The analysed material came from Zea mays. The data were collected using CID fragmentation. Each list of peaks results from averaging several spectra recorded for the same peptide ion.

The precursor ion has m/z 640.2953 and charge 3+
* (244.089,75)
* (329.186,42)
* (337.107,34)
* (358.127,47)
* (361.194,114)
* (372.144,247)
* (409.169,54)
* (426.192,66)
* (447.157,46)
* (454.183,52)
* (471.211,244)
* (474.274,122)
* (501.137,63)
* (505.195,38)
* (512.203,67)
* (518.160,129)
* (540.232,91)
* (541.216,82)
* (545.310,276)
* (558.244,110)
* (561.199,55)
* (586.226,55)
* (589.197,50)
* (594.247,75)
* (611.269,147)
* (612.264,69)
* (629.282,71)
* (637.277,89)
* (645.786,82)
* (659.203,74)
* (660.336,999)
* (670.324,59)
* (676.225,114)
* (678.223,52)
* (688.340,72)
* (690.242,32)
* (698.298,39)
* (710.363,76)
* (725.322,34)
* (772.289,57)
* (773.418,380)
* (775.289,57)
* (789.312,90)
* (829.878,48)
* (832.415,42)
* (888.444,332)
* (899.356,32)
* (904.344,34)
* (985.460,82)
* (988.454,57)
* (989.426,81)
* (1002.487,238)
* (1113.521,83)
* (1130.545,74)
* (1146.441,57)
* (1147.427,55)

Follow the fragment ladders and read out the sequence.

The precursor at m/z 640.2953, charge 3+, has a neutral mass of 1917.864 Da.

Take water plus a proton (19.018) as the start and read the y series from the C-terminus:
y2 361.194: +342.176 = maybe R + W; order not shown
y3 474.274: +113.080 = L/I
y4 545.310: +71.036 = A
y5 660.336: +115.026 = D
y6 773.418: +113.082 = L/I
y7 888.444: +115.026 = D
y8 1002.487: +114.043 = N
y9 1130.545: +128.058 = Q
What is left from the last y ion to MH+: 788.33 = a gap that this step does not resolve

b ladder as read from the N-terminus, with a proton (1.007) as the base:
b2 244.089: +243.082 = maybe D + Q, or E + N, or G + W; order not shown
b3 372.144: +128.055 = Q
b4 471.211: +99.067 = V
b5 558.244: +87.033 = S
b6 629.282: +71.038 = A
b(n) 789.312: +160.030 = maybe C + G; order not shown
b(n) 1146.441: +357.129 = a gap that this step does not resolve

Reading, N- to C-terminus: {243.082}QVSA{160.030}QNDLDAL{342.176} (unresolved stretches are given as masses). Mass does not tell L from I, so L stands for either.

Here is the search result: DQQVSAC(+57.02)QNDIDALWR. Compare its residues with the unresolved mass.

DQ weighs 243.086, for the gap of 243.082.
C(+57.02) weighs 160.031, for the gap of 160.030.
WR weighs 342.180, for the gap of 342.176.
Calculated mass 1917.864 Da; observed 1917.864 Da.

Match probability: 99%
Annotation: [(244.089, "b2"), (358.127, "internal-QND"), (361.194, "y2"), (372.144, "b3"), (447.157, "internal-SAC(+57.02)Q"), (454.183, "b4-NH3"), (471.211, "b4"), (474.274, "y3"), (518.160, "internal-C(+57.02)QND"), (540.232, "b5-H2O"), (541.216, "b5-NH3"), (545.310, "y4"), (558.244, "b5"), (611.269, "b6-H2O"), (612.264, "b6-H2O 13C"), (629.282, "b6"), (637.277, "y10-NH3²⁺"), (645.786, "y10²⁺"), (660.336, "y5"), (772.289, "b7-NH3"), (773.418, "y6"), (789.312, "b7"), (829.878, "y14-NH3²⁺"), (888.444, "y7"), (899.356, "b8-H2O"), (985.460, "y8-NH3"), (1002.487, "y8"), (1113.521, "y9-NH3"), (1130.545, "y9"), (1146.441, "b10"), (1147.427, "b10 13C")]